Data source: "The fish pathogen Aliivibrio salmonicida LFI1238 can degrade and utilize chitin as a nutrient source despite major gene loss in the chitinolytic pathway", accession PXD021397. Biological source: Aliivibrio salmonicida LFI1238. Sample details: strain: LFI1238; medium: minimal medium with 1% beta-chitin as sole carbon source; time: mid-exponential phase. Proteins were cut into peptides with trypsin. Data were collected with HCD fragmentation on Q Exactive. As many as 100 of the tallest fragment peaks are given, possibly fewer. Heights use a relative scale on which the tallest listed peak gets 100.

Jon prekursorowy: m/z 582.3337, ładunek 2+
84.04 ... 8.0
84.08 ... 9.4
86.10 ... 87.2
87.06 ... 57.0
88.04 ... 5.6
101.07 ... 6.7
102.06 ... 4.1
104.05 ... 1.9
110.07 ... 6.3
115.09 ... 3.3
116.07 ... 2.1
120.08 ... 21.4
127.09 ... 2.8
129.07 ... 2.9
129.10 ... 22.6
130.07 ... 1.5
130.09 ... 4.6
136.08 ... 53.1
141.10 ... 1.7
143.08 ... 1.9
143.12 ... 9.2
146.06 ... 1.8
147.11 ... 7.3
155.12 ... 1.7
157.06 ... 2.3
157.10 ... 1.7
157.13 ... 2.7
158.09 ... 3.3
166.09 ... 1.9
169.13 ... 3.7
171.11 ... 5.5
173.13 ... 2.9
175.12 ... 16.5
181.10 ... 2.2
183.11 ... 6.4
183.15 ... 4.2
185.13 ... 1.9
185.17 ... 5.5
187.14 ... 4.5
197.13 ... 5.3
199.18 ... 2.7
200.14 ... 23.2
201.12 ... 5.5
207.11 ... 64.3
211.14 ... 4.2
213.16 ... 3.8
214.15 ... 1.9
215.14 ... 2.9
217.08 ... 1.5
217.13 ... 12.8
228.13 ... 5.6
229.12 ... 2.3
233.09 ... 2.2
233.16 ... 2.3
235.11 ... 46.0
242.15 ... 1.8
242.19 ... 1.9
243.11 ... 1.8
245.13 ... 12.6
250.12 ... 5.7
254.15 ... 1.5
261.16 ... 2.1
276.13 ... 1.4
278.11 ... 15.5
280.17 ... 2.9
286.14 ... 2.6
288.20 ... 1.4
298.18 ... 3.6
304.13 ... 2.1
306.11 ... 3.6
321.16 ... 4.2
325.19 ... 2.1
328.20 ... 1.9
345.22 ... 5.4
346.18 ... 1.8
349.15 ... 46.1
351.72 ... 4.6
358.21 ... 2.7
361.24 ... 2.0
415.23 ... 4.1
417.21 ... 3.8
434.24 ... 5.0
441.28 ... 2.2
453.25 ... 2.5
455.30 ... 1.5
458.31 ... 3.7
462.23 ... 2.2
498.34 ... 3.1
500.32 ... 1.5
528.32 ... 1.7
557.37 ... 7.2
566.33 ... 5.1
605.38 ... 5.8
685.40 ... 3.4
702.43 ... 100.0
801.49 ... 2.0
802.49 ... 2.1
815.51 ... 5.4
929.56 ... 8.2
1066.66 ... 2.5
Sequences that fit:
  AYNIPFIGIR (confident)
Calculated monoisotopic mass: 1162.6499 Da | Explained intensity: 75% | Backbone bonds with an ion: 8 of 9 | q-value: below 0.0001 | Source protein: Phosphorylase (VSAL_I1055, B6EIU6) | Measured neutral mass: 1162.653 Da
Peak annotations: y1 = 175.12, y2 = 288.20, y3 = 345.22, y4 = 458.31, y5 = 605.38, y6 = 702.43, y6^2 = 351.72, y7 = 815.51, y8 = 929.56, b2 = 235.11, b3 = 349.15, b4 = 462.23, y1-17 = 158.09, y3-17 = 328.20, y4-17 = 441.28, y6-17 = 685.40, a2 = 207.11, a3 = 321.16, a4 = 434.24, internal IG-28 = 143.12, internal IG = 171.11, internal IP-28 = 183.15, internal NI-28 = 200.14, internal IP = 211.14, internal PF-28 = 217.13, internal NI = 228.13, internal FI-28 = 233.16, internal PF = 245.13, internal YN-28 = 250.12, internal FI = 261.16, internal YN = 278.11, internal NIP = 325.19, internal IPF = 358.21, internal PFIG = 415.23, internal PFIGI = 528.32, imm. L/I = 86.10, imm. N = 87.06, imm. F = 120.08, imm. Y = 136.08